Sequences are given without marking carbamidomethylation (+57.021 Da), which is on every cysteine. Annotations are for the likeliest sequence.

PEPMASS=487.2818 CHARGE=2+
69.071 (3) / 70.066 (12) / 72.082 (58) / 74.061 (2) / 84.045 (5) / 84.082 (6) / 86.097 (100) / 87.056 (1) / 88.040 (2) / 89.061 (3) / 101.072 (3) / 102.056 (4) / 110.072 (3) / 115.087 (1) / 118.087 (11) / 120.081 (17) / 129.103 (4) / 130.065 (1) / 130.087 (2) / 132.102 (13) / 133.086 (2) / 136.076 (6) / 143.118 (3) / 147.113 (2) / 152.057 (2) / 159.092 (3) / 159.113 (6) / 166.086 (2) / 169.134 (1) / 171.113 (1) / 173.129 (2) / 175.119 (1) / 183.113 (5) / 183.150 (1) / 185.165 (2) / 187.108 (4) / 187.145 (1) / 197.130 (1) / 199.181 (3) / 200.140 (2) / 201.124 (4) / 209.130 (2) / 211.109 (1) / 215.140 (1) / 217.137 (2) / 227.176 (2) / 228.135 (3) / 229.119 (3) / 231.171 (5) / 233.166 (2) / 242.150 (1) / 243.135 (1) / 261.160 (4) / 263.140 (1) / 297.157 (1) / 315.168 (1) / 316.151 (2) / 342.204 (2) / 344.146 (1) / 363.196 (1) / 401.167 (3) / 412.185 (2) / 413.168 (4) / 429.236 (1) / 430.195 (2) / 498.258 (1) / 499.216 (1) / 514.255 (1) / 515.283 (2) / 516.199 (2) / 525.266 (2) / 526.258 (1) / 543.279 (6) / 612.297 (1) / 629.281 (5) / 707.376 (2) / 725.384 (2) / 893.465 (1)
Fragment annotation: {"y1 +L": 132.10, "y2 +V": 231.17, "b2 +QV": 228.14, "b3 +S": 315.17, "b4 +D": 430.20, "b5 +L": 543.28, "b2-NH3": 211.11, "b3-H2O": 297.16, "b4-H2O": 412.19, "b4-NH3": 413.17, "b5-H2O": 525.27, "b5-NH3": 526.26, "b7-H2O": 725.38, "a1": 101.07, "a2": 200.14, "a5": 515.28, "internal-VS-CO": 159.11, "internal-IS-CO": 173.13, "internal-IS-H2O": 183.11, "internal-VS": 187.11, "internal-LI-CO": 199.18, "internal-IS": 201.12, "internal-LI": 227.18, "internal-DL": 229.12, "internal-SDL": 316.15, "internal-DLI": 342.20, "internal-SDLI": 429.24, "imm V": 72.08, "imm Q-NH3": 84.05, "imm L/I": 86.10, "imm D": 88.04}
Best match: QVSDLISVL (good, 85%); else none of these (speculative, 15%)
Mods: none; Chemical formula: C43H76N10O15; Matched intensity: 65%

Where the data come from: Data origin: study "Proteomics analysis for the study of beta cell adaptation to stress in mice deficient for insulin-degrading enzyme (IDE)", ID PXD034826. In terms of species, the sample is from Mus musculus. Conditions of this sample: strain: NOD; material: pancreatic islets. The proteins had been digested by trypsin. These spectra were measured on timsTOF. Peaks come from MaxQuant's processed lists, in which most multiply charged fragments are given as 1+.